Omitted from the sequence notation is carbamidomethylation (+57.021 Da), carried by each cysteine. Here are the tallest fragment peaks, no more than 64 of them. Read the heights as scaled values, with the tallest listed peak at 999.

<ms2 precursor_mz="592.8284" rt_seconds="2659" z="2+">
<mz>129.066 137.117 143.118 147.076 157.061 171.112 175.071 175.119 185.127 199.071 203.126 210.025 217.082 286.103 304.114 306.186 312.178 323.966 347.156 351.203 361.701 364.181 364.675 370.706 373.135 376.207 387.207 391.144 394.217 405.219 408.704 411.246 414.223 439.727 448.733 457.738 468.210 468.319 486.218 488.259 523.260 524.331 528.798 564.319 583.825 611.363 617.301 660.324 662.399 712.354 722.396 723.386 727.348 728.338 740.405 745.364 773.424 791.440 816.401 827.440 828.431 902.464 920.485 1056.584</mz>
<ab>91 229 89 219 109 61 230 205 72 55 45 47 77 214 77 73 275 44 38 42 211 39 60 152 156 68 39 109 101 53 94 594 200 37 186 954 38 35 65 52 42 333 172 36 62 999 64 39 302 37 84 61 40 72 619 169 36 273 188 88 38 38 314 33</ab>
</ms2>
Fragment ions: 185.127 y1 +R(+10.01) | 468.319 y4 +GLI | 662.399 y6 +HG | 791.440 y7 +E | 920.485 y8 +E | 1056.584 y9 +K(+8.01) | 528.798 y9(2+) | 564.319 y10(2+) +A | 129.066 b2 +GA | 394.217 b4 +K(+8.01)E | 523.260 b5 +E | 660.324 b6 +H | 773.424 y7-H2O | 902.464 y8-H2O | 376.207 b4-H2O | 583.825 precursor-H2O(2+)
Peptide candidates:
1. GAK(+8.01)EEHGGLIR(+10.01) | very high
Mods: a heavy SILAC label on K3 and a heavy SILAC label on R11 | Molecular formula: C37[13C]12H83N11[15N]6O16 | Calculated mass: 1183.6428 Da | Precursor error: -0.5 ppm | Bond coverage: 8 of 10 | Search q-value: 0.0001

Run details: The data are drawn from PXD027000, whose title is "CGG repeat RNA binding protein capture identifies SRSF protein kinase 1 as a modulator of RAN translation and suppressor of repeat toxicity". The biological material was derived from Homo sapiens. The study captures proteins bound to CGG repeat RNA inside cells to find regulators of repeat-associated non-AUG (RAN) translation in FXTAS. HEK293T cells were SILAC-labelled, with light cells expressing a PP7-tagged AUG-nLuc control RNA, medium cells a CGG100 repeat RNA and heavy cells a GGGGCC70 repeat RNA. Tagged RNAs were pulled down via FLAG-tagged PP7 coat protein under basal conditions or after thapsigargin-induced stress, in two independent experiments. The sample: strain: HEK293T; material: cells; extract: FLAG pull-down of PP7-tagged RNA. Proteolytic enzyme: trypsin. Instrument: Orbitrap Fusion, HCD.